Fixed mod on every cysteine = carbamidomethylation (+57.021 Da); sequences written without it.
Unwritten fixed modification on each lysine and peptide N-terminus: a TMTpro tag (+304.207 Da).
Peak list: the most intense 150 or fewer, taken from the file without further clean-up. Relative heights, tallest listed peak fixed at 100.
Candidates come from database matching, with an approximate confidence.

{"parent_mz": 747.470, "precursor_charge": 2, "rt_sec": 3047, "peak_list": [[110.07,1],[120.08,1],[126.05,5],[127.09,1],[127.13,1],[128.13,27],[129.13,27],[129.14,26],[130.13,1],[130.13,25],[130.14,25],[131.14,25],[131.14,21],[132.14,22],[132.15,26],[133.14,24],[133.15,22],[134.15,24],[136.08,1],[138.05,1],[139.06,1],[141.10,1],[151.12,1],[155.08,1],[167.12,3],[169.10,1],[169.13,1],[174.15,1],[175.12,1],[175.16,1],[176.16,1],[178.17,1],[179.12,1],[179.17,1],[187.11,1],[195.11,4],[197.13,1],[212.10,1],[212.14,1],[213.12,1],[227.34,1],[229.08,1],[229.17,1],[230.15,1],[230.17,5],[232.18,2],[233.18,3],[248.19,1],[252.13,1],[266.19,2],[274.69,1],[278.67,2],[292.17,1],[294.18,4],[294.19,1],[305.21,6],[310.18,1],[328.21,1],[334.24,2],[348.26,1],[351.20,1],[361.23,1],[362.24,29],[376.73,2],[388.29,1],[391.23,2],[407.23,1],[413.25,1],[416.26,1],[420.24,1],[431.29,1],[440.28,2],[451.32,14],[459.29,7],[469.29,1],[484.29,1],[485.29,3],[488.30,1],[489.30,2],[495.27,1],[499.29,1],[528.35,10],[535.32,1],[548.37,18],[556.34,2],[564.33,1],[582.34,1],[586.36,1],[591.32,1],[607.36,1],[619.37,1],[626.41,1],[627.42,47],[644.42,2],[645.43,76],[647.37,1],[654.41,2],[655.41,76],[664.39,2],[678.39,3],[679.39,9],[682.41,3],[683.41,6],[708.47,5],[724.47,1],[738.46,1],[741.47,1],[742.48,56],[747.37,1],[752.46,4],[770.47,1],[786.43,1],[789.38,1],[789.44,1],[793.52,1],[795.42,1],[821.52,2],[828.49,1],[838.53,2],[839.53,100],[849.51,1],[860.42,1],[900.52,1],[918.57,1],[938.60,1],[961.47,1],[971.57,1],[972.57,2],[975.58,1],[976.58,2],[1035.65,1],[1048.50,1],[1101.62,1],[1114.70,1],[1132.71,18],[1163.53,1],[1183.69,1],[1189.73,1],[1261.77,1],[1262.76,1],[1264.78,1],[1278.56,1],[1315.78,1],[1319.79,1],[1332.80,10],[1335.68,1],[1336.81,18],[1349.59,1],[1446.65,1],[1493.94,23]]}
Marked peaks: y1 +K at 451.32, y2 +P at 548.37, y3 +P at 645.43, y4 +P at 742.48, y5 +P at 839.53, y6 +V at 938.60, y7 +P at 1035.65, y8 +P at 1132.71, b1 +G at 362.24, b2 +P at 459.29, b3 +P at 556.34, b4 +V at 655.41, b5 +P at 752.46, b6 +P at 849.51, y3-H2O at 627.42, y4-H2O at 724.47, a1 at 334.24, a2 at 431.29, a3 at 528.35, a6 at 821.52, precursor-H2O++ at 738.46, precursor at 1493.94, internal PP-CO at 167.12, internal PV-CO at 169.13, internal PP at 195.11, internal PV at 197.13, internal PPP at 292.17, internal PPV at 294.18, internal PPVP at 391.23, intact tag at 305.21, reporter at 127.13, reporter at 128.13, reporter at 129.13, reporter at 129.14, reporter at 130.13, reporter at 130.14, reporter at 131.14, reporter at 131.14, reporter at 132.14, reporter at 132.15, reporter at 133.14, reporter at 133.15, reporter at 134.15
Candidate peptides:
- GPPVPPPPK (confidence 0.99)
Mods: only the fixed ones
Matched intensity: 86%
Cleavages seen: 8 of 8
Protein: Myc box-dependent-interacting protein 1 (Bin1, O08839)
Location: 339-347
Organism: Rattus norvegicus
Neutral mass: 1492.925 Da

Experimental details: Material from Rattus norvegicus was analysed. Recorded for this sample: material: hippocampus; time: aged (70 weeks old at start); tmt mix: ethanol gavage and water gavage rats; fraction: 9. Protein cleavage by trypsin. Acquired on Q Exactive HF.